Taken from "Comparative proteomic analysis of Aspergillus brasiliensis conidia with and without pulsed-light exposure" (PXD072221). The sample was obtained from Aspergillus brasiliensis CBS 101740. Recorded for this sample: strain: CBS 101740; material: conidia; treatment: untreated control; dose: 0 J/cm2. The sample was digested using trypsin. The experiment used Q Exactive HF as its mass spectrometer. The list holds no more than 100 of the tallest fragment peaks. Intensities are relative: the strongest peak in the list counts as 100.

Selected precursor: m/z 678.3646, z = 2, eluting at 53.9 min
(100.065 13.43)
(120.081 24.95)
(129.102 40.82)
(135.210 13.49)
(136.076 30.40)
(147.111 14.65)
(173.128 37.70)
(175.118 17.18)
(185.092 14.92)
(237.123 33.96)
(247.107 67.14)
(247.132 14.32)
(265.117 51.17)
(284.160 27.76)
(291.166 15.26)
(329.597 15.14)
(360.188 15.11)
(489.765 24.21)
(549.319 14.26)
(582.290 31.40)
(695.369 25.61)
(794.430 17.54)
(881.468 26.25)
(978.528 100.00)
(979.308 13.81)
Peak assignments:
y1-H2O	129.102
imm Y	136.076
y1	147.111
internal PS	185.092
a2	237.123
b2-H2O	247.107
b2	265.117
internal PSV	284.160
y3	291.166
b3-H2O	360.188
y9++	489.765
y5	582.290
y6	695.369
y7	794.430
y8	881.468
y9	978.528
Best hit: YTIPSVIYQSGK
Certainty: confident, 99%
Calculated monoisotopic mass: 1354.7133 Da | Error: +1.0 ppm | Explained intensity: 77% | Backbone bonds with an ion: 8 of 11 | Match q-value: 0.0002 | Protein's organism: Aspergillus brasiliensis | Neutral mass: 1354.715 Da | Order not fixed by the main ion series: Y1-T2, Y8-Q9, S10-G11